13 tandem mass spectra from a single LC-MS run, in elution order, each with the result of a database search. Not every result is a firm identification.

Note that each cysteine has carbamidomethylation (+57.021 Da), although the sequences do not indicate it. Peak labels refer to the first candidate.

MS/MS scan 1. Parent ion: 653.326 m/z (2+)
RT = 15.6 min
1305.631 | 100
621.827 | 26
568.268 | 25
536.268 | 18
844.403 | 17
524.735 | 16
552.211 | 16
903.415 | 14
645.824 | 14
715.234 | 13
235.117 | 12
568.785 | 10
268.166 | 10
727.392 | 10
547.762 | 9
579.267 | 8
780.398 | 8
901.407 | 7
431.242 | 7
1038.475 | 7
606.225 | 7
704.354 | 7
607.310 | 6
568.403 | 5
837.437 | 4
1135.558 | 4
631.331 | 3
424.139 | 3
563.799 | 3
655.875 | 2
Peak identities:
268.166  b3
536.268  y11-CH4SO++
568.268  y11++
579.267  y5
727.392  b8
780.398  y8-CH4SO
837.437  b10-H2O
844.403  y8
901.407  y9
1038.475  y10
Top hit: GIPHGPAPGAM[+15.9949]ER - fairly high, 90%
PTMs: oxidation on M11; Molecular formula: C55H88N18O17S; Calculated mass: 1304.6296 Da; Residues the ladder does not order: G1-I2, P6-P8, G9-R13

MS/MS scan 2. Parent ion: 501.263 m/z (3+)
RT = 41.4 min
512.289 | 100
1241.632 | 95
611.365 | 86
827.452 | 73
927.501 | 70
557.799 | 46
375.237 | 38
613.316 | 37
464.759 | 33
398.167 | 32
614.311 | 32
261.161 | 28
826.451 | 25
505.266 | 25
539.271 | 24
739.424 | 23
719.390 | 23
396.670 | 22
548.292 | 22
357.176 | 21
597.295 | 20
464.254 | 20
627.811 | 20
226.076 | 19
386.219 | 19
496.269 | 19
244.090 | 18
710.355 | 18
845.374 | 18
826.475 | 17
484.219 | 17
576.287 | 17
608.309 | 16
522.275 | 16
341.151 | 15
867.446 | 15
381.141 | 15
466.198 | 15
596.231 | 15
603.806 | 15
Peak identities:
261.161  b2
357.176  internal-LEN
375.237  y3
464.254  y8++
512.289  y4
611.365  y5
739.424  y6
826.451  y7
927.501  y8
1241.632  y11
Top hit: FLENATSQVHSLR - high, 99%
PTMs: none; Molecular formula: C65H104N20O21; Calculated mass: 1500.7685 Da; From protein: Outer membrane receptor proteins, mostly Fe transport (SAMN05444388_101457, A0A1M5GKQ4); Organism: Flavobacterium johnsoniae; Residues the ladder does not order: F1-L2, E3-A5, S11-R13

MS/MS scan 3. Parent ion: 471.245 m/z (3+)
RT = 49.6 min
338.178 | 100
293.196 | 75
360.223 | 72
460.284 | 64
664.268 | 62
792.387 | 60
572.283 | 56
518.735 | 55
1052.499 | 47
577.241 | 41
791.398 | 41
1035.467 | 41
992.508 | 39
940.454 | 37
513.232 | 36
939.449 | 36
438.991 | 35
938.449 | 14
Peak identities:
360.223  b3
460.284  y4
791.398  y7
938.449  y8
1035.467  y9-NH3
1052.499  y9
Top hit: VLFNFDSENAKK - fairly high, 90%
PTMs: none; Molecular formula: C64H98N16O20; Calculated mass: 1410.7143 Da; From protein: TonB-dependent receptor (Fjoh_0545, A5FMJ2); Organism: Flavobacterium johnsoniae; Residues the ladder does not order: V1-F3, D6-E8, N9-K12

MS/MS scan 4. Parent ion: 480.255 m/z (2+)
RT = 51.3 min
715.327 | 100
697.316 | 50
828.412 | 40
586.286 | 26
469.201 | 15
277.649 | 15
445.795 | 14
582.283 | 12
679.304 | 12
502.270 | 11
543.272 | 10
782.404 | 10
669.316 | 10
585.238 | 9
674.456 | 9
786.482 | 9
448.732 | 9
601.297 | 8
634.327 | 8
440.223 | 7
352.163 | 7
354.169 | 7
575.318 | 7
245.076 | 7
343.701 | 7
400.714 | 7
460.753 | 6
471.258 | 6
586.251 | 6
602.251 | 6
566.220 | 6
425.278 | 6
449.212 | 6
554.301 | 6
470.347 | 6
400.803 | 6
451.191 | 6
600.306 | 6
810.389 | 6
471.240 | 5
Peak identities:
469.201  b5-H2O
471.258  precursor-H2O++
582.283  b6-H2O
600.306  b6
697.316  b7-H2O
715.327  b7
810.389  b8-H2O
828.412  b8
Top hit: EGKGDIDIL - fairly high, 90%
PTMs: none; Molecular formula: C41H70N10O16; Calculated mass: 958.4971 Da; From protein: Threonylcarbamoyl-AMP synthase (BKM63_17730, A0A1J7BPT0); Organism: Flavobacterium johnsoniae; Residues the ladder does not order: E1-I6

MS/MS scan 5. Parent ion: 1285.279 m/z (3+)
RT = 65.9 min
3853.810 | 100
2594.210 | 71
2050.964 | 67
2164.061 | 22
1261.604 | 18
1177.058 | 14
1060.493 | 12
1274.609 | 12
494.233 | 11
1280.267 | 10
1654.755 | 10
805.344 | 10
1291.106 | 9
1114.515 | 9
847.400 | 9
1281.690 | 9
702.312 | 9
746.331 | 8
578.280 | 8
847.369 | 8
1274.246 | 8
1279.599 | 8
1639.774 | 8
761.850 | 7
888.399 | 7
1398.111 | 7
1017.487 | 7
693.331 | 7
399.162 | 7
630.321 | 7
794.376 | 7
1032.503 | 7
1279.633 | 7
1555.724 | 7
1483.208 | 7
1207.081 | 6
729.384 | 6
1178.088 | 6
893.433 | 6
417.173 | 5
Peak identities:
399.162  b4-H2O
417.173  b4
578.280  y5
746.331  b7
761.850  y14++
847.369  b8
1017.487  y20-NH3++
1060.493  b10
1279.599  precursor-NH3+++
2050.964  y20
2164.061  y21
2594.210  y26
3853.810  precursor
Top hit: NNSTISETNVTVGNAGMLPTATASVTDNNSVTNSSQTR - low, 60%

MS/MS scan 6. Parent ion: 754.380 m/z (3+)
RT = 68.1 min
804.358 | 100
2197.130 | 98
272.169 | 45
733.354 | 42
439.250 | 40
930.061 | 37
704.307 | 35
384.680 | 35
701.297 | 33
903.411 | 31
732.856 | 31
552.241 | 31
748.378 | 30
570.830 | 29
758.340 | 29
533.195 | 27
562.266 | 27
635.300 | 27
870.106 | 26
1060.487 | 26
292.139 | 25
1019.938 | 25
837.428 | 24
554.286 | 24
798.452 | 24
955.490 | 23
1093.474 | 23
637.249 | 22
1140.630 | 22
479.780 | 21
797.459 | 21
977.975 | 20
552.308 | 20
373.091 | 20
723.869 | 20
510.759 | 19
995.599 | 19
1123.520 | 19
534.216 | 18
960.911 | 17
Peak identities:
272.169  y2
439.250  b8-NH3++
552.241  y10-H2O++
552.308  b5-H2O
562.266  internal-PVFAM[+15.9949]
570.830  b10++
732.856  y13++
733.354  y13++ iso1
748.378  precursor-H2O+++
797.459  b7
804.358  y7
837.428  b15++
903.411  y8
1140.630  b10
Top hit: EAQKLNIPVFAM[+15.9949]VDTNSDPR - fairly high, 90%
PTMs: oxidation on M12; Molecular formula: C97H157N27O33S; Calculated mass: 2260.1158 Da; From protein: Small ribosomal subunit protein uS2 (rpsB, A5FJG9); Organism: Flavobacterium johnsoniae; Residues the ladder does not order: E1-I7, P8-F10, A11-M12, D14-T15, N16-D18, P19-R20

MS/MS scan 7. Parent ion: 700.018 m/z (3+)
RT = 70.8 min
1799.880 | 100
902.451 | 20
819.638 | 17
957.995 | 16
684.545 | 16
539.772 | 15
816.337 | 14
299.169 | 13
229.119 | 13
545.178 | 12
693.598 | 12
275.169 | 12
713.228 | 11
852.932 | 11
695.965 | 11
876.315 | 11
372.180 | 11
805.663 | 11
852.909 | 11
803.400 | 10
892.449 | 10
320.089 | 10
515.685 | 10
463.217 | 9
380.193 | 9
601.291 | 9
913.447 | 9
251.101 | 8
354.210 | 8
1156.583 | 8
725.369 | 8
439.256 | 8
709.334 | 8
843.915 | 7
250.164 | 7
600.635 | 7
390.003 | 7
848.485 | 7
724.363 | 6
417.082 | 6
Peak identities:
275.169  y2
299.169  b3
372.180  y3-H2O
709.334  y11++
803.400  y6
902.451  b9-NH3
1799.880  y15
Top hit: ANLPTALHTNFDWNIDQK - low, 60%

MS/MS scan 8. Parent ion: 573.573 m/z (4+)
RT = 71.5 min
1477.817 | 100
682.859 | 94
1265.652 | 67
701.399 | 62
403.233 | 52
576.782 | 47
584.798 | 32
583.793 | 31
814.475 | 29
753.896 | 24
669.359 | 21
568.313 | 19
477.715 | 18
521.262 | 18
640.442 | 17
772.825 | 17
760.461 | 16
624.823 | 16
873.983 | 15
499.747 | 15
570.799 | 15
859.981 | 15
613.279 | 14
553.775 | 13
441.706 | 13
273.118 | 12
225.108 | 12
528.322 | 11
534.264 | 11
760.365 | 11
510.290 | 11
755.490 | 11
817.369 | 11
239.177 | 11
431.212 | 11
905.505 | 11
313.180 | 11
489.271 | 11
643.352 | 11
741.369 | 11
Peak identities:
273.118  y2-NH3
403.233  y3
510.290  b5-H2O
583.793  b10++
624.823  b11-NH3++
682.859  b12++
701.399  y6
760.461  y13++
814.475  y7
859.981  b15++
873.983  y15-NH3++
1265.652  b11
1477.817  b13
Top hit: VIESVEDRTHVVIIQAVLDR - fairly high, 90%
PTMs: none; Molecular formula: C100H171N29O32; Calculated mass: 2290.2645 Da; Residues the ladder does not order: V1-D7, R8-H10, A16-V17, L18-R20

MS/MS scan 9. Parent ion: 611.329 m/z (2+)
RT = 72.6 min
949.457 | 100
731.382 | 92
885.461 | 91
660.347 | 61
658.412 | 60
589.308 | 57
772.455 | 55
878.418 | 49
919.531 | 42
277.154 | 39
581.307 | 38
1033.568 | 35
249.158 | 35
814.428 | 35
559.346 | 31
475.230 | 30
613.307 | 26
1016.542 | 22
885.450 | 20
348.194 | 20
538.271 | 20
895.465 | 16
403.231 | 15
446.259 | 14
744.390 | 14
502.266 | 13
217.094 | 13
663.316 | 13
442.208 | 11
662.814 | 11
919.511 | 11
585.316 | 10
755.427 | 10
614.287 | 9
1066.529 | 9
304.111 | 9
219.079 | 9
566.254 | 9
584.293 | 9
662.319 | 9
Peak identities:
446.259  y4
475.230  internal-NFNV
559.346  y5
658.412  y6
663.316  b6
755.427  y7-NH3
772.455  y7
919.531  y8
1016.542  y9-NH3
1033.568  y9
Top hit: STNFNVLDALK - high, 99%
PTMs: none; Molecular formula: C54H88N14O18; Calculated mass: 1220.6401 Da; From protein: SusC-like TonB-dependent receptor (Fjoh_3802, A5FDB2); Organism: Flavobacterium johnsoniae; Residues the ladder does not order: S1-T2, D8-K11

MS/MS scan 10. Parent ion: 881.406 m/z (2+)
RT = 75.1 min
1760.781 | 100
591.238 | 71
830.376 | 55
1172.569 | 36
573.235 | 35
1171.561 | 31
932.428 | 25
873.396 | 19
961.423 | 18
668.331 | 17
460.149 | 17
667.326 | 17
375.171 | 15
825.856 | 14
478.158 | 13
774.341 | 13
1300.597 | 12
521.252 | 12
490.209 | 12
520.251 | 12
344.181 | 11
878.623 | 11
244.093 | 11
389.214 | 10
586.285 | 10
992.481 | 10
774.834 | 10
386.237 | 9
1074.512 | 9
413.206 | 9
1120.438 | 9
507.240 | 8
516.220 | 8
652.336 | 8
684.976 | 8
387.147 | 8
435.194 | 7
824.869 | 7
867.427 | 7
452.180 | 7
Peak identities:
375.171  b3
389.214  y3
478.158  internal-TCSE
520.251  y4
573.235  b5-H2O
586.285  y9++
591.238  b5
667.326  y5
774.341  y12++
824.869  y13++
830.376  y6
932.428  b8
961.423  y7
1074.512  y8
1171.561  y9
1172.569  y9 iso1
1300.597  y10
Top hit: LTCSEPLMYFMQNK - high, 99%
PTMs: only the fixed ones; Molecular formula: C77H120N18O23S3; Calculated mass: 1760.7936 Da; From protein: Metal dependent phosphohydrolase (Fjoh_2905, A5FFU3); Organism: Flavobacterium johnsoniae; Residues the ladder does not order: Q12-K14

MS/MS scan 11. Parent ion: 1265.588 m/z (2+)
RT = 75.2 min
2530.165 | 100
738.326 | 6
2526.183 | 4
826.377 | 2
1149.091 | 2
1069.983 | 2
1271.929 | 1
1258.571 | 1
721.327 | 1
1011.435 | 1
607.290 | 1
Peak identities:
607.290  b5
738.326  b6
1069.983  y20++
2530.165  precursor
Top hit: MFLQSMSPDMVSSQGTSLDEAIR - low, 60%

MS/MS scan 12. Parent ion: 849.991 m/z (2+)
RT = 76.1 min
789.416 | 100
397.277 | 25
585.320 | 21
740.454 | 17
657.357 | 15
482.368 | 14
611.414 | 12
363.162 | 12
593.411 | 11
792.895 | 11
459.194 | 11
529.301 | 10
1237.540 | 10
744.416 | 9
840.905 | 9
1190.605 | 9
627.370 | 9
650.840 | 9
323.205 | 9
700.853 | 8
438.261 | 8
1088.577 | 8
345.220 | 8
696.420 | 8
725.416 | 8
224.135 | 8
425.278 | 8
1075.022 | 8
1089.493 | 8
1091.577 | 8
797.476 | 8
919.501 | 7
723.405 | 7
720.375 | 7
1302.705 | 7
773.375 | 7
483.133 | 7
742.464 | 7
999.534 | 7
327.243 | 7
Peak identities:
397.277  b4
529.301  y5-CH4SO
611.414  b6
725.416  y7-CH4SO
740.454  b7
789.416  y7
797.476  b8
1088.577  y10
1302.705  y12
Top hit: VIIAITEGIPVADM[+15.9949]IK - fairly high, 90%
PTMs: oxidation on M14; Molecular formula: C77H135N17O23S; Calculated mass: 1697.9637 Da; From protein: Succinate--CoA ligase [ADP-forming] subunit alpha (sucD, A0A1J7CGN8); Organism: Flavobacterium johnsoniae; Residues the ladder does not order: V1-A4, I5-T6, P10-K16

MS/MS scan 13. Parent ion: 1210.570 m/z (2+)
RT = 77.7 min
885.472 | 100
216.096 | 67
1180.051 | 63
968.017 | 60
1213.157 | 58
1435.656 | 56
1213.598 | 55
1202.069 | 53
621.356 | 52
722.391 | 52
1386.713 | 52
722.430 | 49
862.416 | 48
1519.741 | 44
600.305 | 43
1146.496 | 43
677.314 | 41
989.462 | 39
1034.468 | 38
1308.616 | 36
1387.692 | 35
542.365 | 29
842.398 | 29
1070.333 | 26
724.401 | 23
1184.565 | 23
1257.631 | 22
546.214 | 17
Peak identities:
546.214  b5-H2O
621.356  y5
677.314  b6
885.472  y7
1034.468  b9
1202.069  precursor-NH3++
1257.631  y11
Top hit: TFDEALEDLEDGTVYTPTIYK - fairly high, 90%
PTMs: none; Molecular formula: C109H162N22O40; Calculated mass: 2419.1319 Da; From protein: Uncharacterized protein (SAMN05444388_104378, A0A1M5N236); Organism: Flavobacterium johnsoniae; Residues the ladder does not order: T1-L6, E7-L9, D11-V14, Y15-T16, P17-K21

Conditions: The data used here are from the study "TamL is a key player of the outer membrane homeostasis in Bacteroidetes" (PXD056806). The analysed material came from Flavobacterium johnsoniae. Experimental condition: medium: CYE medium. Digest: trypsin. Tandem mass spectra were obtained on timsTOF Pro.